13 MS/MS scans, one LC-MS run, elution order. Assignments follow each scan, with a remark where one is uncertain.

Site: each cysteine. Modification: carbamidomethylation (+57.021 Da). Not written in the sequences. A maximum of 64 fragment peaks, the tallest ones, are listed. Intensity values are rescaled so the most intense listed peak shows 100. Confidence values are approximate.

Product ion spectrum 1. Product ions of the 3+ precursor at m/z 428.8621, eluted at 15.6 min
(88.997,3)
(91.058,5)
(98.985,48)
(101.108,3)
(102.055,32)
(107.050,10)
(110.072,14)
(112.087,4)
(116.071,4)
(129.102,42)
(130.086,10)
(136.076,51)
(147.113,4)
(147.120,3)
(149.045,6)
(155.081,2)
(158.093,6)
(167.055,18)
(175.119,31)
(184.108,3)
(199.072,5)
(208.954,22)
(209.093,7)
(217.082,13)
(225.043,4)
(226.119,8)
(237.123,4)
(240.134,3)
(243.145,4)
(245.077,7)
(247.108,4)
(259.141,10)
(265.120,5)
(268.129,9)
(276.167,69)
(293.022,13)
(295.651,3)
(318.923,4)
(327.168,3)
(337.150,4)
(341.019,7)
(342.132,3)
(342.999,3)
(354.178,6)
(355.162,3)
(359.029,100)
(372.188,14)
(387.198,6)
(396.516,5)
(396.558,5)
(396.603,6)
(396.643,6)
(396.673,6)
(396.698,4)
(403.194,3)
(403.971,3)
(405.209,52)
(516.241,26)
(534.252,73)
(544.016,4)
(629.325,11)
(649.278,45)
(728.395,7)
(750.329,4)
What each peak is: 101.108: imm K, 102.055: imm E, 112.087: imm R-17, 136.076: imm Y, 158.093: y1-17, 175.119: y1, 199.072: int TD-18, 217.082: int TD, 226.119: b2-17, 237.123: int YT-28, 243.145: b2, 245.077: int DE, 247.108: int YT-18, 259.141: y2-17, 265.120: int YT, 268.129: b4^2, 276.167: y2, 354.178: b3-18, 355.162: b3-17, 372.188: b3, 387.198: y3-18, 405.209: y3, 516.241: y4-18, 534.252: y4, 649.278: y5, 750.329: y6
Matches:
#1 NKEYTDEETR (prob. 0.98)
Elemental formula: C52H81N15O23; Intensity explained: 55%; Organism: Schistosoma mansoni; Precursor neutral mass: 1283.564 Da

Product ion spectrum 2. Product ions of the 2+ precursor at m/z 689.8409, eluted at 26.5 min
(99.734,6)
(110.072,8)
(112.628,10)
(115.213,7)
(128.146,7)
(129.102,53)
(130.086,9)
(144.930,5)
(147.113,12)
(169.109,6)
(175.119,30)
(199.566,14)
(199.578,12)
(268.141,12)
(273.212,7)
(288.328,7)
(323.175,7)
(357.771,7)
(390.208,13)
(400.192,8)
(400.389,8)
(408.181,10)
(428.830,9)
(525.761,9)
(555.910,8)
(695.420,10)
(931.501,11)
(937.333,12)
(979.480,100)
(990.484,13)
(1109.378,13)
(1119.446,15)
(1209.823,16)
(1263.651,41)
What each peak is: 175.119: y1, 390.208: y3, 400.192: b3, 979.480: y8
Matches:
#1 DQRPSYLEQSR (prob. 0.90)
Elemental formula: C57H91N19O21; Intensity explained: 29%; Precursor neutral mass: 1377.667 Da

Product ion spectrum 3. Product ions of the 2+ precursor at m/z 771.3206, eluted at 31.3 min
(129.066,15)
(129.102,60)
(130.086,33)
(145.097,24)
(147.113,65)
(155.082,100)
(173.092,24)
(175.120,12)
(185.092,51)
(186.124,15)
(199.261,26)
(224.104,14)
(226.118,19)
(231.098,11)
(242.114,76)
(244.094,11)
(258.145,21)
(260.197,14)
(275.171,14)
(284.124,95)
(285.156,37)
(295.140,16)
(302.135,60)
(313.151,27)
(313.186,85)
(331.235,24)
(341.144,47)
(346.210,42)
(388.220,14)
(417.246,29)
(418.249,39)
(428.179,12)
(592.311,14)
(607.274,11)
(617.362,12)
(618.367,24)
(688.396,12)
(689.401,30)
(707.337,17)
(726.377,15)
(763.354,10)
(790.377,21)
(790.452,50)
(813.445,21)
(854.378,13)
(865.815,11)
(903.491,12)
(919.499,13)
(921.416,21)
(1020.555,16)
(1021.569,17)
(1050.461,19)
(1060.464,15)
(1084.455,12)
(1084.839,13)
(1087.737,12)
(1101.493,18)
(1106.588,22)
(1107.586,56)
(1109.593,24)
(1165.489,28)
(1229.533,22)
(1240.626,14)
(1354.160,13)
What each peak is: 129.102: y1-18, 130.086: y1-17, 147.113: y1, 185.092: b2, 224.104: b3-18, 226.118: int PGA, 242.114: b3, 244.094: int GAD, 260.197: y2, 285.156: a4, 295.140: b4-18, 313.151: b4, 331.235: y3, 341.144: int PGAD, 428.179: b5, 592.311: y5, 707.337: y6, 790.377: y7-64, 854.378: y7, 921.416: y8-64, 1050.461: y9-64, 1165.489: y10-64
Matches:
#1 SPGADEMM(+15.99)DNM(+15.99)ALK (prob. 0.90)
#2 SPGADEM(+15.99)MDNM(+15.99)ALK (prob. 0.10)
The peaks do not settle the modification site.
Elemental formula: C60H100N16O25S3; Intensity explained: 37%; Organism: Schistosoma mansoni; Precursor neutral mass: 1540.627 Da

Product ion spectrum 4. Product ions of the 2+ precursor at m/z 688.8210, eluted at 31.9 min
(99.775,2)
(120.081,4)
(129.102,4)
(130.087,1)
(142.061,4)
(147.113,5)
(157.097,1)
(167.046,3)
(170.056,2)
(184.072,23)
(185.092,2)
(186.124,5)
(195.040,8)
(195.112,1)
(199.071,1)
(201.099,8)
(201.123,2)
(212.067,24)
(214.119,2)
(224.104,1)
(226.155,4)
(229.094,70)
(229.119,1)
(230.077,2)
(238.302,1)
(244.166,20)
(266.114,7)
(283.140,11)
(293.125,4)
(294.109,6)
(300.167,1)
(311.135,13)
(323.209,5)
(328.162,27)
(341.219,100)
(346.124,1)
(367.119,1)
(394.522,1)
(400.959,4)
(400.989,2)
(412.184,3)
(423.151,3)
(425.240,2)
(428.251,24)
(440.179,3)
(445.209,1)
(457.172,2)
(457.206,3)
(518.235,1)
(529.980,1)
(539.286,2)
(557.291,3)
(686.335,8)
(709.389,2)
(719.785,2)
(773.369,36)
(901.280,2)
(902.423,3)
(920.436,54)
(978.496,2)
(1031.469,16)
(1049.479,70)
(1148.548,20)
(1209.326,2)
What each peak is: 120.081: imm F, 129.102: y1-18, 130.087: y1-17, 147.113: y1, 157.097: int SP-28, 185.092: int SP, 186.124: int NV-28, 195.112: int PP, 201.099: a2, 201.123: int VE-28, 212.067: b2-17, 214.119: int NV, 226.155: y2-18, 229.094: b2, 229.119: int VE, 244.166: y2, 300.167: a3, 311.135: b3-17, 323.209: y3-18, 328.162: b3, 341.219: y3, 346.124: int SEE, 428.251: y4, 440.179: b4-17, 457.206: b4, 539.286: y5-18, 557.291: y5, 686.335: y6, 773.369: y7, 902.423: y8-18, 920.436: y8, 1031.469: y9-18, 1049.479: y9, 1148.548: y10
Matches:
#1 NNVEFSEESPPK (prob. 0.99)
Elemental formula: C59H89N15O23; Intensity explained: 84%; Precursor neutral mass: 1375.627 Da

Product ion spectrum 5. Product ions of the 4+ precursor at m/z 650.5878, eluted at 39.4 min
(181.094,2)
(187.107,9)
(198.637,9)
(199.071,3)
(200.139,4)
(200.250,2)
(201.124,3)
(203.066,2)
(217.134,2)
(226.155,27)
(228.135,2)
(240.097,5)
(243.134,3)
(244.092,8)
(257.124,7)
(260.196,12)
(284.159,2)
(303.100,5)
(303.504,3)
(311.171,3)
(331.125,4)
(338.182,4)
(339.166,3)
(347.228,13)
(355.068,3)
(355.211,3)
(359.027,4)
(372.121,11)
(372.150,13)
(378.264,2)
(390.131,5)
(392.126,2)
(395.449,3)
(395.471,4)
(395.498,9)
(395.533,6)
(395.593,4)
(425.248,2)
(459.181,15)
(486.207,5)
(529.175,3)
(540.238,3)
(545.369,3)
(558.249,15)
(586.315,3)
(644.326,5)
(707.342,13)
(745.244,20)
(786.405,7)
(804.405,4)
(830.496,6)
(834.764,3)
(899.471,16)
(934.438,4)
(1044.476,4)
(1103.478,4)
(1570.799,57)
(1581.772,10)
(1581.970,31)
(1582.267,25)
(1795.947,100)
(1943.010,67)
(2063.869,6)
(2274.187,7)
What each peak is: 187.107: b2, 200.139: int QV-28, 203.066: int SD, 226.155: int PK, 228.135: int QV, 244.092: int DQ, 257.124: int QQ, 284.159: int PSV, 331.125: int SDQ, 355.211: int PTR, 372.150: int DQQ, 459.181: int SDQQ, 540.238: b5-18, 558.249: b5, 644.326: y11^2, 707.342: y6, 1570.799: y14, 1795.947: y16, 1943.010: y17
Matches:
#1 VSDQQVFPKPSVPTRPEPSYANR (prob. 0.90)
Elemental formula: C115H179N33O36; Intensity explained: 55%; Organism: Schistosoma mansoni; Precursor neutral mass: 2598.322 Da

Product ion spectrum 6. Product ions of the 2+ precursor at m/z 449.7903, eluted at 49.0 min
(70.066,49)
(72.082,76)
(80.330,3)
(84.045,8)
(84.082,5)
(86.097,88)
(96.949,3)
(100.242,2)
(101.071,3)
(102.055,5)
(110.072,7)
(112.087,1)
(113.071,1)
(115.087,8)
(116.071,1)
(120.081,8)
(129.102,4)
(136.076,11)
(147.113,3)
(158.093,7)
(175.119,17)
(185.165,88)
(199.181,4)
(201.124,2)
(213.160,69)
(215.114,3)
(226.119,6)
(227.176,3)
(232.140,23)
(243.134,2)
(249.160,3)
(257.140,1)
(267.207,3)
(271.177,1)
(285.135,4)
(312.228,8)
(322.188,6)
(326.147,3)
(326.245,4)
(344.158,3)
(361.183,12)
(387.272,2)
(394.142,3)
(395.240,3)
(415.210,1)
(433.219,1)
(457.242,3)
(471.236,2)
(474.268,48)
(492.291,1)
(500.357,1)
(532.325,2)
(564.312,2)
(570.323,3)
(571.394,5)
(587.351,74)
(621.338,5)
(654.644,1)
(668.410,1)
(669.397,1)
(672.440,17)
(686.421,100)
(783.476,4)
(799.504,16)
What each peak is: 72.082: imm V, 84.045: imm E-18, 86.097: imm L/I, 102.055: imm E, 112.087: imm R-17, 158.093: y1-17, 175.119: y1, 185.165: a2, 199.181: int LL-28, 213.160: b2, 215.114: y2-17, 227.176: int LL, 232.140: y2, 243.134: int LE, 312.228: b3, 326.245: int LVL, 344.158: y3-17, 361.183: y3, 457.242: y4-17, 474.268: y4, 570.323: y5-17, 587.351: y5, 668.410: y6-18, 669.397: y6-17, 686.421: y6, 799.504: y7
Matches:
#1 VLVLLEGR (prob. 0.99)
Elemental formula: C41H75N11O11; Intensity explained: 78%; Organism: Schistosoma mansoni; Precursor neutral mass: 897.566 Da

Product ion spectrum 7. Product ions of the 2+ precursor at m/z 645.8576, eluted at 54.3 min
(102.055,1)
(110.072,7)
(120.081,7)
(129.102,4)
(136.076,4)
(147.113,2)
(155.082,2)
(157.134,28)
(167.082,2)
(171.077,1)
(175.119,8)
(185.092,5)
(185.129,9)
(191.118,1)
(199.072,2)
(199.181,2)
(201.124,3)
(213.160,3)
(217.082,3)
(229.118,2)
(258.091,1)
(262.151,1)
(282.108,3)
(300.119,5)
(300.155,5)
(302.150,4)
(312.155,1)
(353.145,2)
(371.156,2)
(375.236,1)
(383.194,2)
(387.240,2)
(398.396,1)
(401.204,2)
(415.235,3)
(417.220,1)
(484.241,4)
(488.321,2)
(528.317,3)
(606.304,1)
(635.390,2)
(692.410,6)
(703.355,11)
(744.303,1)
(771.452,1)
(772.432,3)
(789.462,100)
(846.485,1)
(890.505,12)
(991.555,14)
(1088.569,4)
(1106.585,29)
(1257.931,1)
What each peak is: 120.081: imm F, 155.082: int PG, 157.134: a2, 175.119: y1, 185.129: b2, 199.072: int DT-18, 201.124: int LS, 217.082: int DT, 229.118: int ID, 262.151: y2, 300.155: b3, 302.150: int PGF, 375.236: y3, 383.194: b4-18, 401.204: b4, 415.235: int PGFI, 484.241: b5-18, 488.321: y4, 528.317: int PGFIL, 635.390: y5, 692.410: y6, 771.452: y7-18, 772.432: y7-17, 789.462: y7, 890.505: y8, 991.555: y9, 1088.569: y10-18, 1106.585: y10
Matches:
#1 AIDTTPGFILSR (prob. 0.99)
Elemental formula: C58H95N15O18; Intensity explained: 80%; Organism: Schistosoma mansoni; Precursor neutral mass: 1289.701 Da

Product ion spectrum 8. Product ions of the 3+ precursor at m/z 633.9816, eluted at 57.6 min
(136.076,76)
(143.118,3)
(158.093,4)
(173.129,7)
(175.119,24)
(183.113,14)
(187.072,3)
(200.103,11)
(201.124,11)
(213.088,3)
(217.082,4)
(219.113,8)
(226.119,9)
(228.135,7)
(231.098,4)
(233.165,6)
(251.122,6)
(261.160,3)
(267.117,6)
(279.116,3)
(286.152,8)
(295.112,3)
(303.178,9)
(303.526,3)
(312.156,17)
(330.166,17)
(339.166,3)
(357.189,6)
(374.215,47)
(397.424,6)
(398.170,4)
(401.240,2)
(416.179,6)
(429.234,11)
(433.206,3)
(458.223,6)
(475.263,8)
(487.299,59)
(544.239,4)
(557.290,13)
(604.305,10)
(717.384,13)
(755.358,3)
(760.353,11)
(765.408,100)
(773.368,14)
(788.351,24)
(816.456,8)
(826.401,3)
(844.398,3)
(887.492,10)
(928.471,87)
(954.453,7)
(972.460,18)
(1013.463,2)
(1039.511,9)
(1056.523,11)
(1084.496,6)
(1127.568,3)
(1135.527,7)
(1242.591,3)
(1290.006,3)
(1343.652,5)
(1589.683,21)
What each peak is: 136.076: imm Y, 158.093: y1-17, 173.129: a2, 175.119: y1, 183.113: b2-18, 187.072: int DA, 200.103: int AQ, 201.124: b2, 213.088: int TE-18, 217.082: int TD, 228.135: int VQ, 231.098: int TE, 233.165: int FL-28, 251.122: int MF-28, 261.160: int FL, 267.117: int YM-28, 279.116: int MF, 286.152: y2-17, 295.112: int YM, 303.178: y2, 312.156: b3-18, 330.166: b3, 357.189: y3-17, 374.215: y3, 401.240: a4, 416.179: int QTDA, 429.234: b4, 458.223: int TEVQ, 487.299: y4, 557.290: b5, 755.358: b7-18, 765.408: y6, 773.368: b7, 826.401: b8-18, 844.398: b8, 928.471: y7, 954.453: b9-18, 972.460: b9, 1039.511: y8-17, 1056.523: y8, 1127.568: y9, 1135.527: b10, 1242.591: y10, 1343.652: y11
Matches:
#1 VTEVQTDAQYMFLAQR (prob. 0.99)
Elemental formula: C83H130N22O27S; Intensity explained: 81%; Organism: Schistosoma mansoni; Precursor neutral mass: 1898.923 Da

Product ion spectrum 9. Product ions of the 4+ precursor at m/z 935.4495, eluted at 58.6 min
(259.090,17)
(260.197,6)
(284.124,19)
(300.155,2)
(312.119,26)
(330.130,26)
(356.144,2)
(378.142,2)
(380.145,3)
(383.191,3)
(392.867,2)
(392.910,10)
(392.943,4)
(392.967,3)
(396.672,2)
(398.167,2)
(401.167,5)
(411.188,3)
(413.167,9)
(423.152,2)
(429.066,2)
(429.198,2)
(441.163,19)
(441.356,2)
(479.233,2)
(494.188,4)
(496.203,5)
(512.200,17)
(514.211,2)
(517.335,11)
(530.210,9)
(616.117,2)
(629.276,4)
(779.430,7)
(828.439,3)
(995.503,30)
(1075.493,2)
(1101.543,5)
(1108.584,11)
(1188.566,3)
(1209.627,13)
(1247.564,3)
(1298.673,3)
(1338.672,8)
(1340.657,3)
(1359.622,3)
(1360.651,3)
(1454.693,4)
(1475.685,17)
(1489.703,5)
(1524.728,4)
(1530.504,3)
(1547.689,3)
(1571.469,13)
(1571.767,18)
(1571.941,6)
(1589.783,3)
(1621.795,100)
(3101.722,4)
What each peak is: 259.090: int EE, 260.197: y2, 284.124: int PAD, 300.155: int EAV, 312.119: b3-18, 330.130: b3, 401.167: int AEEA, 413.167: int PADE, 429.198: int EEAV, 441.163: b4-18, 512.200: b5-18, 514.211: int PADET, 517.335: y4, 530.210: b5, 629.276: b6, 779.430: y6, 995.503: y8, 1108.584: y9, 1209.627: y10, 1338.672: y11, 1524.728: y13, 1621.795: y14
Matches:
#1 EAEEAVETASSGETNKEIEIPADETLSEFDKEIK (prob. 0.90)
Elemental formula: C158H252N38O66; Intensity explained: 69%; Organism: Schistosoma mansoni; Precursor neutral mass: 3737.769 Da

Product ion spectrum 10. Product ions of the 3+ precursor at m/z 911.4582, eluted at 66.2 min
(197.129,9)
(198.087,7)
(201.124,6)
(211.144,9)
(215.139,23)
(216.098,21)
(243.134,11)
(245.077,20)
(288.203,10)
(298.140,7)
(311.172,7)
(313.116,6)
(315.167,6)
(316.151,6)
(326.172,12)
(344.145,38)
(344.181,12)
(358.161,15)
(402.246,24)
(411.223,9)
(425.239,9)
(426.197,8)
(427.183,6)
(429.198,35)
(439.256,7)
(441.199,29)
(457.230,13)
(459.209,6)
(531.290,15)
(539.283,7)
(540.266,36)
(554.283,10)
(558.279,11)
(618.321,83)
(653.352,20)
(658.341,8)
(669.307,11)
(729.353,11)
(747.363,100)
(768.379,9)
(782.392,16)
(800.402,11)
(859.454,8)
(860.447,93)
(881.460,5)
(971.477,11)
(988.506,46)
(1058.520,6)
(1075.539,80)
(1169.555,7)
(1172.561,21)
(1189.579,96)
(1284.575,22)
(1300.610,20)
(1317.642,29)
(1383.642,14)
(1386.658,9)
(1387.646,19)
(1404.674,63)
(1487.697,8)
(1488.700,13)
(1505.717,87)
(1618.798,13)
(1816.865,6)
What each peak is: 197.129: int LT-18, 198.087: int NT-18, 215.139: int LT, 216.098: int NT, 243.134: int EL, 245.077: int DE, 288.203: y2, 315.167: int VNT, 316.151: a3, 344.145: b3, 344.181: int ELT, 358.161: int DEL, 402.246: y3, 457.230: b4, 459.209: int DELT, 531.290: y4, 540.266: b5-18, 558.279: b5, 618.321: y5, 653.352: b6-18, 729.353: y6-18, 747.363: y6, 782.392: b7-18, 800.402: b7, 860.447: y7, 881.460: b8-18, 971.477: y8-17, 988.506: y8, 1058.520: y9-17, 1075.539: y9, 1172.561: y10-17, 1189.579: y10, 1300.610: y11-17, 1317.642: y11, 1386.658: y12-18, 1387.646: y12-17, 1404.674: y12, 1487.697: y13-18, 1488.700: y13-17, 1505.717: y13, 1618.798: y14, 1816.865: y16-17
Matches:
#1 VDELTIEVNTLTSQNSQLESENLR (prob. 0.99)
Elemental formula: C113H190N32O46; Intensity explained: 82%; Precursor neutral mass: 2731.353 Da
Likely interfering peptide: IDPLVDSQWYLDETK, 2+, precursor 911.45. Ions: 326.172: b3, 439.256: b4, 768.379: y6, 1169.555: y9, 1284.575: y10, 1383.642: y11

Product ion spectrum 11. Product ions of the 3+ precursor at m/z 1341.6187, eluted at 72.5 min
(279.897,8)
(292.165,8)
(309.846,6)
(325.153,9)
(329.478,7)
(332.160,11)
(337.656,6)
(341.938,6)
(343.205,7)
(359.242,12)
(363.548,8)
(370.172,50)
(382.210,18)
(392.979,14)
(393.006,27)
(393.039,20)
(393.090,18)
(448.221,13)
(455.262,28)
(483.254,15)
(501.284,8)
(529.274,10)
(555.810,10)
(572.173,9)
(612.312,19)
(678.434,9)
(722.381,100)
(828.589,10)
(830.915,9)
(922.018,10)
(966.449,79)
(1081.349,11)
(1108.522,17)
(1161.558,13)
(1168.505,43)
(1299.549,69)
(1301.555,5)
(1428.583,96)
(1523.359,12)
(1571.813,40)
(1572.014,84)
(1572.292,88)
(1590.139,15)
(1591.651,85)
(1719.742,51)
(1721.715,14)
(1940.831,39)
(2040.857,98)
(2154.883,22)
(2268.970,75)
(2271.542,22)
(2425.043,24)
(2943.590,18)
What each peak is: 292.165: int YK, 332.160: int PYA, 359.242: y3, 370.172: b4, 382.210: int PGNL, 455.262: a5, 483.254: b5, 529.274: int PGNLF, 612.312: b6-18, 722.381: y6, 966.449: y8, 1168.505: y10, 1299.549: y11, 1428.583: y12, 1591.651: y13, 1719.742: y14, 2040.857: y17, 2268.970: y19, 2425.043: y21
Matches:
#1 TPGNLFSVGSGSPYAYGVLDTGYKYEMSDEDAYELAR (prob. 0.90)
Elemental formula: C179H260N42O62S; Intensity explained: 59%; Organism: Schistosoma mansoni; Precursor neutral mass: 4021.834 Da

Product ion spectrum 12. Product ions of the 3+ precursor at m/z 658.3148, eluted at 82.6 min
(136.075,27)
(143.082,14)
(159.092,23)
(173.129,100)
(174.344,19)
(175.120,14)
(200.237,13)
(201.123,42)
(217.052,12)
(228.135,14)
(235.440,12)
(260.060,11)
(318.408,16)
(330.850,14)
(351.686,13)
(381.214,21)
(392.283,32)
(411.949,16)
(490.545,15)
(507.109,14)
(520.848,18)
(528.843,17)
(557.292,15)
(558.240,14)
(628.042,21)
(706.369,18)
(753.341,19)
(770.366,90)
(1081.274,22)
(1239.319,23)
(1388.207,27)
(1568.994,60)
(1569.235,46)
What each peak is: 159.092: imm W, 173.129: a2, 201.123: b2, 381.214: y3, 557.292: b5, 753.341: y7-17, 770.366: y7
Matches:
#1 SLLNEWESMLNSTSSFK (prob. 0.90)
Elemental formula: C86H133N21O30S; Intensity explained: 37%; Precursor neutral mass: 1971.923 Da

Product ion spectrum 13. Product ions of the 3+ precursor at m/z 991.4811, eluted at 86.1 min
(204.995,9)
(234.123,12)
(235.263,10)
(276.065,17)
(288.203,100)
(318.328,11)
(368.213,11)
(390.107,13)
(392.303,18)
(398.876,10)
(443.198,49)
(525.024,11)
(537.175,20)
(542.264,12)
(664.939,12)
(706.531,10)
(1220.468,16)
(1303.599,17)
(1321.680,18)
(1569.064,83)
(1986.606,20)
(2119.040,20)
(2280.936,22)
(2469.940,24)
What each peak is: 276.065: b2, 288.203: y2, 390.107: b3, 537.175: b4, 1321.680: y12-17
Matches:
#1 DCNFITNLVNQWEDAAQIPSRPDIR (prob. 0.60)
#2 something else (prob. 0.40)
Precursor neutral mass: 2971.421 Da

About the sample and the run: Taxonomy: Schistosoma mansoni. Proteins were digested with trypsin.